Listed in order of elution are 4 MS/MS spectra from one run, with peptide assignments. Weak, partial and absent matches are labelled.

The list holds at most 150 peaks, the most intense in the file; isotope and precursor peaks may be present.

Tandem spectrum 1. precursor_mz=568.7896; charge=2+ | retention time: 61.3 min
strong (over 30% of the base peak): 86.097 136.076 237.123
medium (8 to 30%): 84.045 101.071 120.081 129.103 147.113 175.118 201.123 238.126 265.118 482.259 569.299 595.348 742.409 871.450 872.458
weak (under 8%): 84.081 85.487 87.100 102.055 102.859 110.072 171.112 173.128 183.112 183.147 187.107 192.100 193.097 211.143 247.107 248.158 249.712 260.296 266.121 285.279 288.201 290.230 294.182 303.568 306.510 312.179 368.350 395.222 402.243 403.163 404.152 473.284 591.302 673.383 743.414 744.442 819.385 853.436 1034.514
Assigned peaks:
| m/z | ion |
|---|---|
| 84.045 | imm E-18 |
| 84.081 | imm K-17 |
| 86.097 | imm L/I |
| 87.100 | imm L/I isotope |
| 102.055 | imm E |
| 120.081 | imm F |
| 129.103 | y1-18 |
| 136.076 | imm Y |
| 147.113 | y1 |
| 173.128 | internal LS-28 |
| 183.112 | internal LS-18 |
| 201.123 | internal LS |
| 237.123 | a2 |
| 238.126 | a2 isotope |
| 247.107 | b2-18 |
| 265.118 | b2 |
| 266.121 | b2 isotope |
| 294.182 | y2 |
| 395.222 | y3 |
| 482.259 | y4 |
| 595.348 | y5 |
| 742.409 | y6 |
| 743.414 | y6 isotope |
| 853.436 | y7-18 |
| 871.450 | y7 |
| 872.458 | y7 isotope |
| 1034.514 | y8 |
Top candidate: TYEFLSTFK with an M+1 precursor (confidence 99%)
Chemical formula: C55H78N10O16; Neutral mass: 1135.565 Da (M+1 peak)

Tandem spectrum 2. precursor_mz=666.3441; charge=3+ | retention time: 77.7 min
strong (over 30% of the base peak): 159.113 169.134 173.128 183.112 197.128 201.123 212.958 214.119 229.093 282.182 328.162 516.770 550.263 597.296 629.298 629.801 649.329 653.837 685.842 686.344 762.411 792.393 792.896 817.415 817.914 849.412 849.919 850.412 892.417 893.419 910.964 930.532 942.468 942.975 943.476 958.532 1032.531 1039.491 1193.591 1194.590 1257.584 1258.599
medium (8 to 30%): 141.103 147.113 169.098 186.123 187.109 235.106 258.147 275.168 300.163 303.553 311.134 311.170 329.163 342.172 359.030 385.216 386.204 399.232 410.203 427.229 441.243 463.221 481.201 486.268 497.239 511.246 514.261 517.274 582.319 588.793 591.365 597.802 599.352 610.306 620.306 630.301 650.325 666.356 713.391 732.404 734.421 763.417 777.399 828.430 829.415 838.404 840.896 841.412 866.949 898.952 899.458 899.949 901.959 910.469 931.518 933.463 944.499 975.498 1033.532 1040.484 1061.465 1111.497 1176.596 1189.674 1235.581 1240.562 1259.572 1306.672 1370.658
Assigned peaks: -
Top candidate: none found
Neutral mass: 1996.010 Da

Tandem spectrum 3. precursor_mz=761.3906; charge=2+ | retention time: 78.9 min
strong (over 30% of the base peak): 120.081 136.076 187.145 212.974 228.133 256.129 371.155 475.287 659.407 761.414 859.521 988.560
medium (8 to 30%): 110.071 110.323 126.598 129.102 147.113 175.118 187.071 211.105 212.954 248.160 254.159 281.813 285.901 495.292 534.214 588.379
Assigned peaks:
| m/z | ion |
|---|---|
| 129.102 | y1-18 |
| 136.076 | imm Y |
| 147.113 | y1 |
| 228.133 | a2 |
| 248.160 | y2 |
| 256.129 | b2 |
| 371.155 | b3 |
| 475.287 | y4 |
| 534.214 | b4 |
| 588.379 | y5 |
| 659.407 | y6 |
| 859.521 | y8 |
| 988.560 | y9 |
Top candidate: [+27.9949]-NIDYETVAINLTK (confidence 85%)
Chemical formula: C67H108N16O24; Error: -3.7 ppm; Neutral mass: 1520.767 Da

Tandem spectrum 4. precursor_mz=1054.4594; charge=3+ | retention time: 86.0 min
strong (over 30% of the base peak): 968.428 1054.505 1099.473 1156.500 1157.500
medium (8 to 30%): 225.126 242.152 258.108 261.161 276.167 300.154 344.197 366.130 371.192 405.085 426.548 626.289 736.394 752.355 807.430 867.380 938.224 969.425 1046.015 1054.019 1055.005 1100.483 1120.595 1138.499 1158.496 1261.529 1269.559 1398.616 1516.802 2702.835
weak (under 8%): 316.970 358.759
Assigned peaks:
| m/z | ion |
|---|---|
| 258.108 | internal QE |
| 261.161 | internal FL |
| 276.167 | y2 |
| 300.154 | internal ELG |
| 344.197 | b3-18 |
| 366.130 | internal SYD |
| 371.192 | internal LQE |
| 626.289 | y11-18^2+ |
| 752.355 | y6 |
| 867.380 | y7 |
| 968.428 | y8 |
| 969.425 | y8 isotope |
| 1099.473 | y9 |
| 1100.483 | y9 isotope |
| 1156.500 | y10 |
| 1157.500 | y10 isotope |
| 1158.496 | y10 2nd isotope |
| 1269.559 | y11 |
| 1398.616 | y12 |
Top candidate: FTLEESYDMEEFLQELGMTDAFEETR with an M+1 precursor (confidence 90%)
Chemical formula: C138H202N30O51S2; Neutral mass: 3160.356 Da (M+1 peak)

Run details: The sample was obtained from Bos taurus. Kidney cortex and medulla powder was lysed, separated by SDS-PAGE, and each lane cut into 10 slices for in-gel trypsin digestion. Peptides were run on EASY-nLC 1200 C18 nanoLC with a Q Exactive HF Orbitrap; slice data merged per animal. Conditions of this sample: strain: German Holstein; material: kidney cortex and medulla; medium: total mixed ration, 15% crude protein. For digestion, trypsin was used. The mass spectrometer was Q Exactive HF.